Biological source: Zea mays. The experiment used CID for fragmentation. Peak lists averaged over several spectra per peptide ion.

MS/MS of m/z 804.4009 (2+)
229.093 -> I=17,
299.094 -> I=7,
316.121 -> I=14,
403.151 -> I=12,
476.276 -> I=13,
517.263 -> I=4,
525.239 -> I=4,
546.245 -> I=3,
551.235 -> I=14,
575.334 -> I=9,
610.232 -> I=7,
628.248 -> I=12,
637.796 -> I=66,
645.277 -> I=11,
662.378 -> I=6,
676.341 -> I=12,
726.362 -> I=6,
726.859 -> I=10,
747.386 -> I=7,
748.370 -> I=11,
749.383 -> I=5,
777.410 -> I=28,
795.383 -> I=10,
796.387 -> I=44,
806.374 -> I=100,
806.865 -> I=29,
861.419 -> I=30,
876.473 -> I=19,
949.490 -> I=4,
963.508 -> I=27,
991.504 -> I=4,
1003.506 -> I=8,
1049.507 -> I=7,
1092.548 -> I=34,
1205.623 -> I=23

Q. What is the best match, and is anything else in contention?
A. NNSSLESVDSLMLAK
P(correct): 99%

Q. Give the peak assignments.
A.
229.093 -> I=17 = b2,
299.094 -> I=7 = b3-NH3,
316.121 -> I=14 = b3,
403.151 -> I=12 = b4,
476.276 -> I=13 = n/a,
517.263 -> I=4 = n/a,
525.239 -> I=4 = n/a,
546.245 -> I=3 = n/a,
551.235 -> I=14 = n/a,
575.334 -> I=9 = n/a,
610.232 -> I=7 = n/a,
628.248 -> I=12 = b6-NH3,
637.796 -> I=66 = n/a,
645.277 -> I=11 = b6,
662.378 -> I=6 = y6,
676.341 -> I=12 = n/a,
726.362 -> I=6 = n/a,
726.859 -> I=10 = n/a,
747.386 -> I=7 = y14++,
748.370 -> I=11 = n/a,
749.383 -> I=5 = n/a,
777.410 -> I=28 = y7,
795.383 -> I=10 = parent-H2O++,
796.387 -> I=44 = n/a,
806.374 -> I=100 = n/a,
806.865 -> I=29 = n/a,
861.419 -> I=30 = n/a,
876.473 -> I=19 = y8,
949.490 -> I=4 = n/a,
963.508 -> I=27 = y9,
991.504 -> I=4 = n/a,
1003.506 -> I=8 = n/a,
1049.507 -> I=7 = n/a,
1092.548 -> I=34 = y10,
1205.623 -> I=23 = y11

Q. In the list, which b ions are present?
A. b2, b3, b4 and b6.

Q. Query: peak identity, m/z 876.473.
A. The peak at m/z 876.473 belongs to y8, i.e. the last 8 residues (VDSLMLAK), charge 1+.

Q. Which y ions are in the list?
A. y6, y7, y8, y9, y10, y11 and y14.